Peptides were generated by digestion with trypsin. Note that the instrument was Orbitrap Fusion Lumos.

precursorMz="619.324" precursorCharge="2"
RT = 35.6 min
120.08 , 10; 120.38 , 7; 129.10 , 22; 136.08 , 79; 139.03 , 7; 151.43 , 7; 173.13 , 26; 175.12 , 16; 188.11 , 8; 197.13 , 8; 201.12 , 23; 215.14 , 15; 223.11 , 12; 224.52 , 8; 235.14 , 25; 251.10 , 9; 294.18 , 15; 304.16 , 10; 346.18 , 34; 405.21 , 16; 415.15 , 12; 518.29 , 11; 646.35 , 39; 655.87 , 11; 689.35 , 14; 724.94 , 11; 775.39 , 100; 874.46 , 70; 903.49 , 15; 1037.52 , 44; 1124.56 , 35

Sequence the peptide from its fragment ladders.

Precursor: m/z 619.324; charge: 2+; neutral mass: 1236.633 Da.

y ladder from the C-terminus, baseline water + proton = 19.018:
y1 175.12: +156.10 = R
y2 304.16: +129.04 = E
y3 405.21: +101.05 = T
y4 518.29: +113.08 = L/I
y5 646.35: +128.06 = Q
y6 775.39: +129.04 = E
y7 874.46: +99.07 = V
y8 1037.52: +163.06 = Y
y9 1124.56: +87.04 = S
What is left from the last y ion to MH+: 113.08 = L/I

The peptide in the match is LSYVEQLTER, at 1236.635 Da by calculation. The masses do not tell L from I, so that choice is not read from the ladders.

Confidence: very strong
Marked peaks: immonium Y 136.08 | a2 173.13 | y1 175.12 | LT-H2O internal 197.13 | b2 201.12 | LT internal 215.14 | SY-CO internal 223.11 | SY internal 251.10 | y2 304.16 | b3-H2O 346.18 | y3 405.21 | y4 518.29 | y5 646.35 | y6 775.39 | y7 874.46 | y8 1037.52 | y9 1124.56